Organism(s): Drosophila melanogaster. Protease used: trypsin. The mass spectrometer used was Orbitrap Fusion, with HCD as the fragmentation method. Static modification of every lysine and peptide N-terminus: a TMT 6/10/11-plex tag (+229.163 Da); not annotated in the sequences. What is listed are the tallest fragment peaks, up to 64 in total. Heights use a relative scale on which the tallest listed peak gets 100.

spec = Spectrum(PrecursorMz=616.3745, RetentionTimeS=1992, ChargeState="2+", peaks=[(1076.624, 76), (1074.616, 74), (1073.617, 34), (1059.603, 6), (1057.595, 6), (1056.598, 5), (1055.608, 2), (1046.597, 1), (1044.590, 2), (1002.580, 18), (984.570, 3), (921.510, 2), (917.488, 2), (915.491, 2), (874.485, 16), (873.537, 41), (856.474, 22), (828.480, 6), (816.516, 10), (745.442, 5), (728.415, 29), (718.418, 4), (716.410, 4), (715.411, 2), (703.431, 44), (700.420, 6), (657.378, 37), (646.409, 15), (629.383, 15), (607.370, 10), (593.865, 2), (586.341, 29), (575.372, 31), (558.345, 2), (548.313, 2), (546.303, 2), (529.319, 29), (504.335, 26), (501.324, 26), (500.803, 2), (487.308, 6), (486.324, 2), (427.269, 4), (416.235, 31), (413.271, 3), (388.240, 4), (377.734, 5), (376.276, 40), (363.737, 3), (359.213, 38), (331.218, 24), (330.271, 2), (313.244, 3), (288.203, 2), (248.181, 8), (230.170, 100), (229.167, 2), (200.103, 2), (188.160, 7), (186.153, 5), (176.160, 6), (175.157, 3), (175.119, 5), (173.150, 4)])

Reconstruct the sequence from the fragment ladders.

The precursor appears at m/z 616.3745 with charge 2+; its neutral mass is 1230.734 Da.

The y series goes from the C-terminus, and its starting value is water plus a proton (19.018):
y1 376.276: +357.258 = K(+229.16)
y2 504.335: +128.059 = Q
y3 575.372: +71.037 = A
y4 646.409: +71.037 = A
y5 703.431: +57.022 = G
y6 816.516: +113.085 = L/I
y7 873.537: +57.021 = G
Step from the last y ion to MH+: 358.20 = E with the terminal +229.16

Take a proton (1.007) as the start and read the b series from the N-terminus:
b1 359.213: +358.206 = E with the terminal +229.16
b2 416.235: +57.022 = G
b3 529.319: +113.084 = L/I
b4 586.341: +57.022 = G
b5 657.378: +71.037 = A
b6 728.415: +71.037 = A
b7 856.474: +128.059 = Q
From the final b ion to the full peptide (MH+, water subtracted): 357.26 = K(+229.16)

Peptide: EGLGAAQK | calculated mass: 1230.734 Da. Telling L from I takes more than these masses.

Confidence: 99%
Annotation:
200.10	internal AQ
230.17	tag ion
331.22	a(1)
359.21	b(1)
376.28	y(1)
388.24	a(2)
416.24	b(2)
486.32	y(2)-H2O
487.31	y(2)-NH3
501.32	a(3)
504.34	y(2)
529.32	b(3)
558.35	y(3)-NH3
575.37	y(3)
586.34	b(4)
607.37	parent-H2O++
629.38	y(4)-NH3
646.41	y(4)
657.38	b(5)
700.42	a(6)
703.43	y(5)
728.42	b(6)
816.52	y(6)
828.48	a(7)
856.47	b(7)
873.54	y(7)